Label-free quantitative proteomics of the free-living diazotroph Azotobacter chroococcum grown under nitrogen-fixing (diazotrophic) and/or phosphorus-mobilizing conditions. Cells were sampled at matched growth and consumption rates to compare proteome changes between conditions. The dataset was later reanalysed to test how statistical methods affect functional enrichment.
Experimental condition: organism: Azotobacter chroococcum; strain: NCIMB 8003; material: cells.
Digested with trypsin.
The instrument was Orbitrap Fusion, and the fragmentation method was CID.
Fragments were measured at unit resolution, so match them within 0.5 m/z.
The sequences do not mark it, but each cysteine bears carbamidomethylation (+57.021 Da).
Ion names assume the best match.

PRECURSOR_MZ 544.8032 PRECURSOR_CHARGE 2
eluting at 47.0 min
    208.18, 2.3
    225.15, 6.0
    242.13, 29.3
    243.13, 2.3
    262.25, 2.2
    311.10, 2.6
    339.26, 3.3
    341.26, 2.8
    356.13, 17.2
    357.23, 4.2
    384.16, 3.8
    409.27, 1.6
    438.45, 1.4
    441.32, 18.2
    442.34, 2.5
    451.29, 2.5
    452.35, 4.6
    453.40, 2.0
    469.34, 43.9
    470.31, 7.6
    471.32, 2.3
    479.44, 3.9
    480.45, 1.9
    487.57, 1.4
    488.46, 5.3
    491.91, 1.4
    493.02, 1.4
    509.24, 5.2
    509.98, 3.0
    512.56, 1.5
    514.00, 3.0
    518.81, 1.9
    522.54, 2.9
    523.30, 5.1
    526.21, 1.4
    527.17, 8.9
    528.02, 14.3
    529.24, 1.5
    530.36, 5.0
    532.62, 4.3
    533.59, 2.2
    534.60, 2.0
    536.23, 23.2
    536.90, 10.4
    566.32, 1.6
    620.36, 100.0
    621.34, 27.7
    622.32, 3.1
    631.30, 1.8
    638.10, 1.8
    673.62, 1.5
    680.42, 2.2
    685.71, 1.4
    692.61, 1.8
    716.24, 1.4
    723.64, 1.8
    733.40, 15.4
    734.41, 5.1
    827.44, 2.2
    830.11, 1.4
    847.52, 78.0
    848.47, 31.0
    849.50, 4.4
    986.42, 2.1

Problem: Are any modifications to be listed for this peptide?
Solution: No modification to report.

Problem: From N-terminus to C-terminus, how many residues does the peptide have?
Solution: Residue count: 9.

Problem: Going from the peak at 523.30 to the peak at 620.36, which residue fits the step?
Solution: Spacing 97.06 -> proline (P), residue mass 97.05.

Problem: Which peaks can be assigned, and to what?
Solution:
- 225.15: b2-NH3
- 242.13: b2
- 339.26: b3-NH3
- 356.13: b3
- 357.23: b3 M+1
- 409.27: y3
- 441.32: a4
- 451.29: b4-H2O
- 452.35: b4-NH3
- 469.34: b4
- 470.31: b4 M+1
- 488.46: y8++
- 523.30: y4
- 566.32: b5
- 620.36: y5
- 621.34: y5 M+1
- 680.42: b6
- 733.40: y6
- 734.41: y6 M+1
- 827.44: b7
- 847.52: y7
- 848.47: y7 M+1

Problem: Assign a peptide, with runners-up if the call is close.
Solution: LQNLPNFSR (99%)

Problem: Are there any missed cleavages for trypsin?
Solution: Missed cleavages: none.